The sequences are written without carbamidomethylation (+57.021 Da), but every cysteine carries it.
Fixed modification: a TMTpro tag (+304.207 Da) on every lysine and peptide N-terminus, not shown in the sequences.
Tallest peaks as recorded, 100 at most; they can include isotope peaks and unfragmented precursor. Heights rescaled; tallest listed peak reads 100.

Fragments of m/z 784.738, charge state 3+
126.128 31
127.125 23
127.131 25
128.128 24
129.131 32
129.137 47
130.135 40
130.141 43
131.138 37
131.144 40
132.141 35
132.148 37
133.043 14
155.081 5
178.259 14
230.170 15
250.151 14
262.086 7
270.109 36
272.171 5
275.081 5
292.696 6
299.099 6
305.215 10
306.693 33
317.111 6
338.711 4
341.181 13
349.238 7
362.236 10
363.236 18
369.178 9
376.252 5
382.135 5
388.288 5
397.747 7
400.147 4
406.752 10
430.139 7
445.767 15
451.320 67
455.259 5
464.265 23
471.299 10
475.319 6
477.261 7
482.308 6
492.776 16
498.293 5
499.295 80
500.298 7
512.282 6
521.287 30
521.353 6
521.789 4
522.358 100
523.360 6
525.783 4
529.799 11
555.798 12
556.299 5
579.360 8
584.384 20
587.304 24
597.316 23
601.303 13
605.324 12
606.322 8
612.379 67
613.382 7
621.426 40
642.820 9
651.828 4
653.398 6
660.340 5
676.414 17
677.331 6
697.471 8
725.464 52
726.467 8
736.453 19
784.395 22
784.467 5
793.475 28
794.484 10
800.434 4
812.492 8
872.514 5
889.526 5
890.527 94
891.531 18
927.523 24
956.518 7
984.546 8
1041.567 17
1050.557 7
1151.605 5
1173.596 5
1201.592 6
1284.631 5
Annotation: 126.13 tag reporter; 127.13 tag reporter; 127.13 tag reporter; 128.13 tag reporter; 129.13 tag reporter; 129.14 tag reporter; 130.14 tag reporter; 130.14 tag reporter; 131.14 tag reporter; 131.14 tag reporter; 132.14 tag reporter; 132.15 tag reporter; 133.04 immonium C(cam); 155.08 internal-PG; 250.15 b2²⁺; 262.09 internal-CT; 270.11 internal-PGD; 275.08 internal-GGC; 305.22 cleaved tag; 306.69 b3²⁺; 317.11 internal-SDGG; 362.24 b1; 363.24 b4²⁺; 369.18 internal-PGDV; 397.75 b5-H2O²⁺; 406.75 b5²⁺; 430.14 internal-CPGD; 445.77 y6²⁺; 451.32 y1; 455.26 b6-H2O²⁺; 464.27 b6²⁺; 471.30 a2; 492.78 b7²⁺; 499.30 b2; 500.30 b2+i; 512.28 b8-H2O²⁺; 521.29 b8²⁺; 521.79 b8²⁺+i; 522.36 y2; 523.36 y2+i; 525.78 y7²⁺; 584.38 a3; 601.30 b9²⁺; 612.38 b3; 613.38 b3+i; 621.43 y3; 642.82 b10-H2O²⁺; 651.83 b10²⁺; 697.47 a4; 725.46 b4; 726.47 b4+i; 736.45 y4; 793.48 y5; 794.48 y5+i; 812.49 b5; 872.51 y6-H2O; 890.53 y6; 891.53 y6+i; 927.52 b6; 984.55 b7; 1041.57 b8; 1050.56 y7; 1151.61 y8; 1173.60 a9; 1201.59 b9; 1284.63 b10-H2O
Best hit: GHIISDGGCTCPGDVAK
Certainty: high
Mods: only the fixed ones; Elemental formula: C86[13C]14H164N24[15N]4O32S2; Calculated monoisotopic mass: 2351.1859 Da; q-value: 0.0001; Source protein: GMP reductase 1 (Gmpr, Q9DCZ1); Taxon: Mus musculus; Measured neutral mass: 2351.192 Da; Order not shown by the fragments: none

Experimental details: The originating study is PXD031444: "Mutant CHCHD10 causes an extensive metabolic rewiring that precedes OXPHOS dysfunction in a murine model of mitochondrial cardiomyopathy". The specimen is from Mus musculus. Sample details: material: heart. The proteins were cleaved with trypsin. Note that the data were acquired on Orbitrap Fusion Lumos with HCD fragmentation.